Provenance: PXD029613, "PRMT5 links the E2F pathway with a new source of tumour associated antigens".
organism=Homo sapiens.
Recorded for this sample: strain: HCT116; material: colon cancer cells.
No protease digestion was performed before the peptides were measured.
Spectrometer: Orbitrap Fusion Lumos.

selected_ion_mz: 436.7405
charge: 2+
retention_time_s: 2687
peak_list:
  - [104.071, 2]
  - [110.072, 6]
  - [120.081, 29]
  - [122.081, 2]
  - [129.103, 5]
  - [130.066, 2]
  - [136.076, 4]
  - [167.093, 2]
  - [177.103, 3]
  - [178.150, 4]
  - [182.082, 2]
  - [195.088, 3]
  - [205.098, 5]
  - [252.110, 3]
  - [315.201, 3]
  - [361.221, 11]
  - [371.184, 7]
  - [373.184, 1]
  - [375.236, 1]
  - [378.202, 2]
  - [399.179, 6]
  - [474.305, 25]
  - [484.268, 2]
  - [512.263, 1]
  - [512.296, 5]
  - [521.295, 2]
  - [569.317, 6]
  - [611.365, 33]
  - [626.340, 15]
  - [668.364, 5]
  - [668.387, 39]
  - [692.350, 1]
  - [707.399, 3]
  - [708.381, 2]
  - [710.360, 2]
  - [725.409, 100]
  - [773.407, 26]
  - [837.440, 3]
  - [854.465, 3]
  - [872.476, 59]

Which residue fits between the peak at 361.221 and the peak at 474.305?
Gap 113.084: leucine or isoleucine (L/I), residue mass 113.084.

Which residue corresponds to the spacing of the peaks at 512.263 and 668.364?
The difference is 156.101, which corresponds to arginine (R), residue mass 156.101.

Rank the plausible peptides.
FGGHIRSV (99%)

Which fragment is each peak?
110.072 (H immonium), 120.081 (F immonium), 167.093 (internal-GH-CO), 177.103 (a2), 195.088 (internal-GH), 205.098 (b2), 252.110 (internal-GGH), 361.221 (y3), 371.184 (a4), 378.202 (b7^2), 399.179 (b4), 474.305 (y4), 484.268 (a5), 512.263 (b5), 611.365 (y5), 668.364 (b6), 668.387 (y6), 707.399 (y7-H2O), 708.381 (y7-NH3), 725.409 (y7), 872.476 (precursor)

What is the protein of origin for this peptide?
Ubiquitin carboxyl-terminal hydrolase 10 (USP10, Q14694), residues 606 to 613.

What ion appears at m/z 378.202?
For m/z 378.202, the assignment is b7^2: the first 7 residues (FGGHIRS), charge 2+.

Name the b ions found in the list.
b2, b4, b5, b6 and b7.